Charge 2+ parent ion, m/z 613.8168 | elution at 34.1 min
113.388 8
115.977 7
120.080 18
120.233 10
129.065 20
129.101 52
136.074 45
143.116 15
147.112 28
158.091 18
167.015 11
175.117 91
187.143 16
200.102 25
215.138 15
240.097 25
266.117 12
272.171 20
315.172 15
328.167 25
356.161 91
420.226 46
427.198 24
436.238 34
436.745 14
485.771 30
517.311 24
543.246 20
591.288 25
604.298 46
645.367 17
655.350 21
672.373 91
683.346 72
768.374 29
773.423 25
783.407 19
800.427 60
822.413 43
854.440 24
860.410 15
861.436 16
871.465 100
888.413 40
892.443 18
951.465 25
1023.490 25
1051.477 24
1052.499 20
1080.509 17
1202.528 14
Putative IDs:
#1 C[+39.9949]LVAQGRPSQK, 0.75
#2 something unlisted, 0.25
Annotation:
  129.101 y1-H2O
  147.112 y1
  328.167 a3
  356.161 b3
  427.198 b4
  436.238 y8++
  485.771 y9++
  655.350 y6-NH3
  672.373 y6
  768.374 b7
  783.407 y7-NH3
  800.427 y7
  854.440 y8-NH3
  871.465 y8
  1080.509 b10

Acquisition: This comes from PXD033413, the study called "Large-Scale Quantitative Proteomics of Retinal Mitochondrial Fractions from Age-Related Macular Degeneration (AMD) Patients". Sample source (organism): Homo sapiens. Recorded for this sample: material: retinal pigment epithelium, organelle-enriched fraction; clinical group: no AMD (Minnesota Grading System stage 1). The peptides come from proteins digested with trypsin. Source instrument: Orbitrap Fusion Lumos.